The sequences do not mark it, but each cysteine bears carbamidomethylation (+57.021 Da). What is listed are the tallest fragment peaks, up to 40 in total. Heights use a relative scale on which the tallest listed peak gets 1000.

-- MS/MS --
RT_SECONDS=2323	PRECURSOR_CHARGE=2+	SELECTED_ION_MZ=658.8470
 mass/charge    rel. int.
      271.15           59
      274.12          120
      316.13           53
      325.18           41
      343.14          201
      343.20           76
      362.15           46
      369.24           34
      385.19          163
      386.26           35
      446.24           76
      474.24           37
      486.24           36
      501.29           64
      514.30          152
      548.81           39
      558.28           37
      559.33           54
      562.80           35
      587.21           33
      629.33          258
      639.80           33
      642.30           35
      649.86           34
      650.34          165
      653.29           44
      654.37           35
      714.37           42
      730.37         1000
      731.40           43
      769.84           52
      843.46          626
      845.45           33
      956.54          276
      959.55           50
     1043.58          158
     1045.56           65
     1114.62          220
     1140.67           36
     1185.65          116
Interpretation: MAASLLTDEPLR, 99%
Mods: none; Mass error: -0.9 ppm; Share of listed intensity explained: 75%; Bond coverage: 8 of 11; Neutral mass: 1315.679 Da; Cleavage: one end was not made by the enzyme
What each peak is:
274.12,b3
343.14,b4-H2O
343.20,internal-AASL
446.24,a5
474.24,b5
514.30,y4
548.81,y10-H2O^2
629.33,y5
650.34,precursor-NH3^2
730.37,y6
843.46,y7
956.54,y8
1043.58,y9
1114.62,y10
1185.65,y11

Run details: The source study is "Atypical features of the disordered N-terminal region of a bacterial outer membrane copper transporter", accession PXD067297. Species: Caulobacter vibrioides NA1000. Experimental condition: strain: NA1000; medium: PYE. The sample was digested using trypsin. MS/MS acquired on timsTOF Pro.